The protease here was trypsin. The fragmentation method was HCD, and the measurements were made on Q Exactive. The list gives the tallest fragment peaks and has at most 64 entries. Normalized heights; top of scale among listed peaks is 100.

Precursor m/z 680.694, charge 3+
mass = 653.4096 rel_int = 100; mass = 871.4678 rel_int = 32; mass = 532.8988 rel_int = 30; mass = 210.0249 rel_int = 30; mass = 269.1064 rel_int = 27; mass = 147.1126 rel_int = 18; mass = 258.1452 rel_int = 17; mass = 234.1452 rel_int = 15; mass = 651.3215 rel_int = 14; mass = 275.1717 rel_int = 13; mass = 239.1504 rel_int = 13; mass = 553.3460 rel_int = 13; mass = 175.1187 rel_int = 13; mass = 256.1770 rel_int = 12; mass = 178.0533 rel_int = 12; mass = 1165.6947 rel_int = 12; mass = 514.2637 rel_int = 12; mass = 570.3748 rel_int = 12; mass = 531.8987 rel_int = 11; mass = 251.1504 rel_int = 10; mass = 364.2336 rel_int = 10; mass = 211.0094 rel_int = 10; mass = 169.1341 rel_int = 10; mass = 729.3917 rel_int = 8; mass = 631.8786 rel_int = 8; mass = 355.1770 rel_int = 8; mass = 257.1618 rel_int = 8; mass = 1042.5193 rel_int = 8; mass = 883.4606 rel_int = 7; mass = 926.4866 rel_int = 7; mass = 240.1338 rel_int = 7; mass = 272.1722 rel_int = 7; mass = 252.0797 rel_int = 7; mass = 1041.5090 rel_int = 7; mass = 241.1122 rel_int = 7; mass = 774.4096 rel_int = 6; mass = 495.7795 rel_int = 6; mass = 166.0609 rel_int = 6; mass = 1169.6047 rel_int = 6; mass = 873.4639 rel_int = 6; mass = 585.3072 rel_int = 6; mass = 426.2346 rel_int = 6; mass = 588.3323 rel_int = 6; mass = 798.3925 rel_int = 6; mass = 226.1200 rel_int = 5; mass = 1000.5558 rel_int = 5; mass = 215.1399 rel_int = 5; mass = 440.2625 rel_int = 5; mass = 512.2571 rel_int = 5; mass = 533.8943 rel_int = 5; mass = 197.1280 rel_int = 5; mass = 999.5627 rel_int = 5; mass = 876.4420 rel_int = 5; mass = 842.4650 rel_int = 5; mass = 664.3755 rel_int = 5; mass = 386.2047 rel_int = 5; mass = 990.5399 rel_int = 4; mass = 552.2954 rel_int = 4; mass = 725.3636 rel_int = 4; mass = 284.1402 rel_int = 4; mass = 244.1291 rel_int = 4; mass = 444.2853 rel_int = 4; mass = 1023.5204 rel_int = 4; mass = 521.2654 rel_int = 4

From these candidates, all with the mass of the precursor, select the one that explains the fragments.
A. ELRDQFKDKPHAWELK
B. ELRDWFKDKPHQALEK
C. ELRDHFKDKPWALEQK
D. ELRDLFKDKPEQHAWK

Candidate C, ELRDHFKDKPWALEQK. Matched b and y ion counts: 2 for A, 3 for B, 15 for C and 5 for D.

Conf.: 99%
Fragment matches: 147.1126: y1; 215.1399: a2; 257.1618: y2-H2O; 258.1452: y2-NH3; 275.1717: y2; 355.1770: PWA internal; 386.2047: y3-H2O; 512.2571: b8-H2O++; 514.2637: b4; 521.2654: b8++; 585.3072: b9++; 588.3323: y5; 651.3215: b5; 725.3636: PWALEQ internal; 774.4096: y6; 798.3925: b6; 871.4678: y7; 883.4606: b14++; 926.4866: b7; 999.5627: y8; 1041.5090: b8; 1042.5193: b8 isotope; 1169.6047: b9